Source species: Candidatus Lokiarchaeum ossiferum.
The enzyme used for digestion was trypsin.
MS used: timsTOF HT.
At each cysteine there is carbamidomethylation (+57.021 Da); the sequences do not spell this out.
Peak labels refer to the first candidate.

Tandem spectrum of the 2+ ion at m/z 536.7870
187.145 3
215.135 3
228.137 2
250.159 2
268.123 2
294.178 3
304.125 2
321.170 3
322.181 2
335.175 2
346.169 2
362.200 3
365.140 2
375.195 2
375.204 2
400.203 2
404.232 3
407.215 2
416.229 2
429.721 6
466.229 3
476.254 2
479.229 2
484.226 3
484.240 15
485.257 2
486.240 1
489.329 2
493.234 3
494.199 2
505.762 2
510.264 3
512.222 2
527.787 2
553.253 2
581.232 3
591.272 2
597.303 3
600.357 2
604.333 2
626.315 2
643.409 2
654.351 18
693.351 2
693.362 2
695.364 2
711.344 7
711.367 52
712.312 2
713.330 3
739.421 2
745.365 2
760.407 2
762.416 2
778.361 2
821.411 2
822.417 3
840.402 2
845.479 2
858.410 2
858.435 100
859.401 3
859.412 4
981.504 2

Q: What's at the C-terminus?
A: The residue is lysine (K).

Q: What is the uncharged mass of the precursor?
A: Result 1071.559 Da; calc: (m/z − 1.00728) × 2.

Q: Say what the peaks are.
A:
y4 484.240
y6 +GI 654.351
y7 +G 711.367
y8 +F 858.435
y8^2+ 429.721
b2 +TL 215.135
b3 +F 362.200
b5 +GG 476.254
y4-H2O 466.229
y7-H2O 693.362
b8-H2O 821.411
a2 187.145
parent-H2O^2+ 527.787
LFGG internal 375.204

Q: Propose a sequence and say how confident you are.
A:
- TLFGGIYSSK, probability 99%